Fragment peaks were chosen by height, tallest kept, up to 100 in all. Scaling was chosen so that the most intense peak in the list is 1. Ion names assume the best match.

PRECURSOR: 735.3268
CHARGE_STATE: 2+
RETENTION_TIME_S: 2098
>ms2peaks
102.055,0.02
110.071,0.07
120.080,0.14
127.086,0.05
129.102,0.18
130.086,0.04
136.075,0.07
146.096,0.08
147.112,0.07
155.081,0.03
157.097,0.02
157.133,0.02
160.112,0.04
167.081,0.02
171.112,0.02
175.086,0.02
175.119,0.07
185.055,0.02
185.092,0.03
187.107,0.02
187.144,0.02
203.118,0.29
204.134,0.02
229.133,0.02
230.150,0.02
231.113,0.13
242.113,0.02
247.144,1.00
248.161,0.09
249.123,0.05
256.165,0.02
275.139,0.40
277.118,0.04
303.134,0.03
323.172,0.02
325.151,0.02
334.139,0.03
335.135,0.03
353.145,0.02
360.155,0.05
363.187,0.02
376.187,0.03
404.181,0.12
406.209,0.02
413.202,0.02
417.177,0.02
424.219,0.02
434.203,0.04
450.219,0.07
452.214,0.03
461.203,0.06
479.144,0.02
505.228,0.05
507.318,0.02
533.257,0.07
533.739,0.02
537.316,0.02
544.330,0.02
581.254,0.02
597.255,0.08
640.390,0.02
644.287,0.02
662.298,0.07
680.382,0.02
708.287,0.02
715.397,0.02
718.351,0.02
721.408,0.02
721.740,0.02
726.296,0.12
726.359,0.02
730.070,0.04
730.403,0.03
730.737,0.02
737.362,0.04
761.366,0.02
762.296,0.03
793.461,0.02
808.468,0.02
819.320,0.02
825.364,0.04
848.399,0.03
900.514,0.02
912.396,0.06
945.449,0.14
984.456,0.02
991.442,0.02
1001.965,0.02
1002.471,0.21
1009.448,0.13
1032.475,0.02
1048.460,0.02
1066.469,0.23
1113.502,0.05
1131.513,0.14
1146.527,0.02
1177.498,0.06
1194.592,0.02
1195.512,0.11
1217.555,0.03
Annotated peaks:
mz,ion
147.112,y1 +K
248.161,y2 +T
363.187,y3 +D
450.219,y4 +S
597.255,y5 +M(ox)
726.296,y6 +E
825.364,y7 +V
912.396,y8 +S
1009.448,y9 +P
505.228,y9^2
1066.469,y10 +G
533.739,y10^2
1195.512,y11 +E
275.139,b2 +(+26)-TF
404.181,b3 +E
461.203,b4 +G
129.102,y1-H2O
130.086,y1-NH3
230.150,y2-H2O
533.257,y5-CH4SO
662.298,y6-CH4SO
708.287,y6-H2O
761.366,y7-CH4SO
848.399,y8-CH4SO
945.449,y9-CH4SO
991.442,y9-H2O
1002.471,y10-CH4SO
1048.460,y10-H2O
1131.513,y11-CH4SO
1177.498,y11-H2O
247.144,a2
376.187,a3
127.086,int(GP-CO)
155.081,int(GP)
157.097,int(PS-CO)
167.081,int(PS-H2O)
185.092,int(PS)
187.107,int(SV)
242.113,int(GPS)
249.123,int(FE-CO)
277.118,int(FE)
334.139,int(FEG)
413.202,int(PSVE)
479.144,int(EM(ox)SD)
102.055,immonium E
120.080,immonium F
Best match: (+26)-TFEGPSVEM(ox)SDTK (0.75)

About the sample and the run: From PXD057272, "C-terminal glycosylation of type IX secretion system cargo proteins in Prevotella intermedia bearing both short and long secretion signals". Species of origin: Prevotella intermedia ATCC 25611 = DSM 20706. Sample conditions: strain: ATCC 25611; medium: brain-heart infusion and tryptic soy broth with hemin, vitamin K and cysteine; time: 24 h growth. For digestion, trypsin was used. Run on Orbitrap Fusion Lumos.